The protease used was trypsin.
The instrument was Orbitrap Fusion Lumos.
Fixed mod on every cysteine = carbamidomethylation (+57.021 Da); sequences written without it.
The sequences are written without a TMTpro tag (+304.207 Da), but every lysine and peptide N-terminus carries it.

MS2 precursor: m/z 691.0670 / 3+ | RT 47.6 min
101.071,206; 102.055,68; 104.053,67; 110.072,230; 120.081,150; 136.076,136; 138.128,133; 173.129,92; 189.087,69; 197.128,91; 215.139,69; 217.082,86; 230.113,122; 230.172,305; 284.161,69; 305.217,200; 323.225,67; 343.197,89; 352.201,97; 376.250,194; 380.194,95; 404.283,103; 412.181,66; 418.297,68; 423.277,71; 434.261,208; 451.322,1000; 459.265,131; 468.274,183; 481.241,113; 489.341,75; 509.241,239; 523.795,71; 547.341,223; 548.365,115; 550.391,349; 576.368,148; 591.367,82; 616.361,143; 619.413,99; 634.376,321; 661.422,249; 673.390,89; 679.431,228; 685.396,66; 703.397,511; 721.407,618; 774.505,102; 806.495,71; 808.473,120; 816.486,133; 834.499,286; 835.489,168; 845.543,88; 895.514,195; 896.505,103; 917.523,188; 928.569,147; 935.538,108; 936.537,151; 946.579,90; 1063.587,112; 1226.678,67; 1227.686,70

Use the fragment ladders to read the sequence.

The precursor appears at m/z 691.0670 with charge 3+; its neutral mass is 2070.179 Da.

For the y series, read from the C-terminus and start from water plus a proton (19.018):
y1 451.322: +432.304 = K(+304.21)
y2 550.391: +99.069 = V
y3 679.431: +129.040 = E
y4 808.473: +129.042 = E
y5 895.514: +87.041 = S
Last y ion to whole peptide (MH+): 1175.67 = a stretch that the mass alone does not identify

From a start of one proton (1.007), the b ions read from the N-terminal end:
b1 434.261: +433.254 = E with the terminal +304.21
b2 547.341: +113.080 = L/I
b3 634.376: +87.035 = S
b4 721.407: +87.031 = S
b5 834.499: +113.092 = L/I
b6 935.538: +101.039 = T
b7 1063.587: +128.049 = Q

Joining the ladders at b 1063.587 and y 895.514: 113.09 = L/I

The spectrum is assigned to EISSLTQLSEEVK, calculated mass 2070.171 Da. Caveat: nothing in these steps tells L from I.

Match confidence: 0.99
Marked peaks: 451.322 -> y1; 550.391 -> y2; 679.431 -> y3; 808.473 -> y4; 895.514 -> y5; 434.261 -> b1; 547.341 -> b2; 634.376 -> b3; 721.407 -> b4; 834.499 -> b5; 935.538 -> b6; 1063.587 -> b7; 661.422 -> y3-H2O; 616.361 -> b3-H2O; 703.397 -> b4-H2O; 816.486 -> b5-H2O; 917.523 -> b6-H2O; 806.495 -> a5; 685.396 -> p-NH3+++; 189.087 -> internal SE-CO; 197.128 -> internal LT-H2O; 215.139 -> internal LT; 217.082 -> internal SE; 230.113 -> internal TQ; 343.197 -> internal LTQ; 101.071 -> immonium Q; 102.055 -> immonium E; 305.217 -> tag ion